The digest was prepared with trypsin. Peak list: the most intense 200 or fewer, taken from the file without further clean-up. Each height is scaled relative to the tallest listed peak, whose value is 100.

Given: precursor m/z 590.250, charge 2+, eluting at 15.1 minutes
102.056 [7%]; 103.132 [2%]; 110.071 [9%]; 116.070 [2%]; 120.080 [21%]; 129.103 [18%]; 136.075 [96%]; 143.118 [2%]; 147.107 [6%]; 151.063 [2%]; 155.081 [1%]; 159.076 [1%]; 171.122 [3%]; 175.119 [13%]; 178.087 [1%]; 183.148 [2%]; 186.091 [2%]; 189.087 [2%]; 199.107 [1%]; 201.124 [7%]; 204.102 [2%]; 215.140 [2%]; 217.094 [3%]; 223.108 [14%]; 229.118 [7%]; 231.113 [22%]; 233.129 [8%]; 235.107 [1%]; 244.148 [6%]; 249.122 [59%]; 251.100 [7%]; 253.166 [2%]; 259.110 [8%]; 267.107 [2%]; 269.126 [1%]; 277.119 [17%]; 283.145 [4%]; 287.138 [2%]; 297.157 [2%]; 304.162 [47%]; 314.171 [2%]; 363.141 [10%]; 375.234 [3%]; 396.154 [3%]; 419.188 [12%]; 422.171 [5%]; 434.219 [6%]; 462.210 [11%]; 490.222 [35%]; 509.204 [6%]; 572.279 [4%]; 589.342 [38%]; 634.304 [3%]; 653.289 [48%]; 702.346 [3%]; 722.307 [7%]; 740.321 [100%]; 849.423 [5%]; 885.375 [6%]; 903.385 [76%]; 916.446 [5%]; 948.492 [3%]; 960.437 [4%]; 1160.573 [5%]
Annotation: 175.12 y1 +R, 304.16 y2 +E, 419.19 y3 +N[+0.9840], 490.22 y4 +A, 653.29 y5 +Y, 740.32 y6 +S, 903.39 y7 +Y, 277.12 b2 +EF, 287.14 y2-NH3, 722.31 y6-H2O, 885.38 y7-H2O, 259.11 b2-H2O, 422.17 b3-H2O, 509.20 b4-H2O, 102.06 a1, 249.12 a2, 235.11 internal-YA, 120.08 imm. F, 136.08 imm. Y
Plausible peptides: {"EFYSYAN[+0.9840]ER": "99%"}
Mods: deamidation on N7
Elemental formula: C53H70N12O19
Calculated mass: 1178.4880 Da
Explained intensity: 70%
Precursor neutral mass: 1178.485 Da